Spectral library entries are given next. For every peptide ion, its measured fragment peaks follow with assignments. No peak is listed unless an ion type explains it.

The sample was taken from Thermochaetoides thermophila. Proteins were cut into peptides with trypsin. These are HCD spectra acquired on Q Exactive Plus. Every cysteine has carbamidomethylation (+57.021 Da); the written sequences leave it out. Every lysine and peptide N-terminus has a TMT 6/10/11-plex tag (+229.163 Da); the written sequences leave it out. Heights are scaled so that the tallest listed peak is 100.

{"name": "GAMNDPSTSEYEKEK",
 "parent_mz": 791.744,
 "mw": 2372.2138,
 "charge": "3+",
 "ions": [[230.169, 23, "tag ion"], [287.191, 6, "b1"], [330.232, 4, "a2"], [358.227, 7, "b2"], [376.275, 10, "y1"], [431.790, 9, "y3^2"], [489.266, 7, "b3"], [505.315, 6, "y2"], [577.839, 9, "y5^2"], [603.310, 9, "b4"], [685.880, 4, "y7^2"], [701.307, 2, "b5-NH3"], [718.337, 100, "b5"], [779.918, 3, "y9^2"], [785.740, 11, "precursor-H2O^3"], [786.072, 20, "precursor-NH3^3"], [819.441, 7, "y10-H2O^2"], [828.446, 90, "y10^2"], [862.572, 6, "y3"], [885.964, 3, "y11^2"], [902.419, 3, "b7"], [934.956, 5, "b13^2"], [942.980, 7, "y12^2"], [991.611, 6, "y4"], [999.479, 8, "b14^2"], [1008.489, 10, "y13^2"], [1154.681, 7, "y5"], [1219.551, 3, "b10"], [1283.710, 4, "y6"], [1370.756, 5, "y7"], [1471.806, 3, "y8"], [1511.644, 3, "b12"], [1655.871, 3, "y10"]]}
Est. probability: 0.99

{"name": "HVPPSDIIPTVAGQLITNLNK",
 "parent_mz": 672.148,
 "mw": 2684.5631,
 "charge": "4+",
 "ions": [[110.071, 8, "H immonium"], [181.097, 12, "internal-PT-H2O"], [199.107, 9, "internal-PT"], [216.097, 7, "internal-TN"], [230.170, 25, "tag ion"], [257.124, 8, "internal-AGQ"], [280.165, 13, "internal-PTV-H2O"], [298.175, 12, "internal-PTV"], [367.228, 14, "b1"], [369.212, 13, "internal-PTVA"], [376.275, 49, "y1"], [397.171, 17, "internal-PPSD"], [431.733, 82, "b6^2"], [466.296, 74, "b2"], [473.291, 9, "y2-NH3"], [488.276, 49, "b7^2"], [490.317, 100, "y2"], [510.254, 7, "internal-PPSDI"], [544.818, 27, "b8^2"], [554.292, 20, "internal-PTVAGQ"], [603.401, 32, "y3"], [634.862, 15, "b10-H2O^2"], [643.869, 11, "b10^2"], [684.403, 10, "b11-H2O^2"], [717.445, 34, "y4"], [801.467, 15, "y5-NH3"], [818.493, 72, "y5"], [821.460, 10, "b14^2"], [862.461, 54, "b6"], [914.553, 9, "y6-NH3"], [931.577, 25, "y6"], [975.545, 40, "b7"], [1044.658, 11, "y7"], [1088.630, 63, "b8"]]}
Est. probability: 0.99